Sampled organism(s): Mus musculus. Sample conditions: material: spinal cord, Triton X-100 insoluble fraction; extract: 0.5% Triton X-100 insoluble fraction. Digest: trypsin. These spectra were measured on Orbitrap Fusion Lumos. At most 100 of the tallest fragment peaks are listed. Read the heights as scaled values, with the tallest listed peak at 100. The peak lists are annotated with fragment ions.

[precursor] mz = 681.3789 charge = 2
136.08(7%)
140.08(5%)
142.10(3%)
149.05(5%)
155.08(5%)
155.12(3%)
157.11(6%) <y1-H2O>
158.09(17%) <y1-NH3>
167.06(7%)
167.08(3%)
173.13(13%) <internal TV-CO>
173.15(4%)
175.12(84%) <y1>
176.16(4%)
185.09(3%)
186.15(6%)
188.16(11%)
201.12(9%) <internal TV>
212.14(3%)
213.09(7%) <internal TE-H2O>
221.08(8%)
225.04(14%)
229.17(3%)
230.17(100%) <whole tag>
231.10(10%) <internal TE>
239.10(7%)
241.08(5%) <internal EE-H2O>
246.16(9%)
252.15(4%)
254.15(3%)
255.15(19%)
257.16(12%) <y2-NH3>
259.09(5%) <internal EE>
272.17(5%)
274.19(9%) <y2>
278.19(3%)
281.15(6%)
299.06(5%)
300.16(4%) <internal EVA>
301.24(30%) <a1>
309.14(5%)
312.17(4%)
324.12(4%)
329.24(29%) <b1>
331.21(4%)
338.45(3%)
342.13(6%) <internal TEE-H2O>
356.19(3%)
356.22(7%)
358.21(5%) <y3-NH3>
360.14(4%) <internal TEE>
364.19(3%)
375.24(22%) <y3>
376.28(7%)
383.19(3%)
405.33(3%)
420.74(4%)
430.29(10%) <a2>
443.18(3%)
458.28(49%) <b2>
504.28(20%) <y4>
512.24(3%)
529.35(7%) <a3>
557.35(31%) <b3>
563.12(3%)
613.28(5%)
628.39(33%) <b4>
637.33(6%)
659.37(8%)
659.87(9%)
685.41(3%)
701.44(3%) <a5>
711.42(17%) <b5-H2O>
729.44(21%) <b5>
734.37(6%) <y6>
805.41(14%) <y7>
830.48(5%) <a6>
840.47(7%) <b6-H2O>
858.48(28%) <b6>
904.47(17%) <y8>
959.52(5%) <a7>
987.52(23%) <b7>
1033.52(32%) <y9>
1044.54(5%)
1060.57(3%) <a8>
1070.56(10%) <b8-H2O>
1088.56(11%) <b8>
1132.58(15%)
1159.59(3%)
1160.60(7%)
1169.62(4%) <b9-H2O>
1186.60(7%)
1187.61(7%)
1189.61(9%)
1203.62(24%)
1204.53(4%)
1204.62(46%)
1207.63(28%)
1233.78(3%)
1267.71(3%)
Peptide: [+229.1629]-VEVATEETVR (very strong, 99%)
PTMs: a TMT 6/10/11-plex tag on the N-terminus; Chemical formula: C55[13C]4H101N14[15N]O21; Explained intensity: 64%; Cleavages seen: 9 of 9; From protein: Erythrocyte membrane protein band 4.1 like 1 (Epb41l1, E9PV14); Location: 611-620; Species: Mus musculus